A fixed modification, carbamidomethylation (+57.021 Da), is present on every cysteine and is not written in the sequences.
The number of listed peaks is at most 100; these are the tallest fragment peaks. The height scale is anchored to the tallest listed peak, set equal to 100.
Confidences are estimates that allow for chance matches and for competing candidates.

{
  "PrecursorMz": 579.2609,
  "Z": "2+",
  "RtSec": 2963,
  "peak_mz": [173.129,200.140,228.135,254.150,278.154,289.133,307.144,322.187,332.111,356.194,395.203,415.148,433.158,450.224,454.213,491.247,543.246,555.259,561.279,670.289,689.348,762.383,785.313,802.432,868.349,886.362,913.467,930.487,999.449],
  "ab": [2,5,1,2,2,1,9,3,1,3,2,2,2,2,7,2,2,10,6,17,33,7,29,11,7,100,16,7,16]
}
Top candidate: ASITDDTFCK
Reliability: very strong
Not ruled out: n/a
Formula: C48H76N12O19S; Calculated monoisotopic mass: 1156.5070 Da; Explained intensity: 66%; Backbone bonds with an ion: 7 of 9; Organism: Homo sapiens; Measured neutral mass: 1156.507 Da; Peptide ends: one end was not made by the enzyme; Order taken from the database: A1-S2, C9-K10
Peak identities: 254.150: b(3)-H2O | 289.133: y(2)-H2O | 307.144: y(2) | 332.111: internal-TDD | 433.158: internal-TDDT | 454.213: y(3) | 555.259: y(4) | 670.289: y(5) | 785.313: y(6) | 868.349: y(7)-H2O | 886.362: y(7) | 999.449: y(8)

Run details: Biological source: Homo sapiens. Decellularized tissue sections; ECM enriched, solubilized in 8 M urea, reduced, alkylated, Lys-C and trypsin digested; label-free nanoUPLC-MS/MS (Orbitrap), Mascot search. Sample details: clinical group: ovarian cancer metastasis; extract: ECM enrichment, urea solubilization, trypsin digest. The peptides come from proteins digested with trypsin. MS instrument: Q Exactive.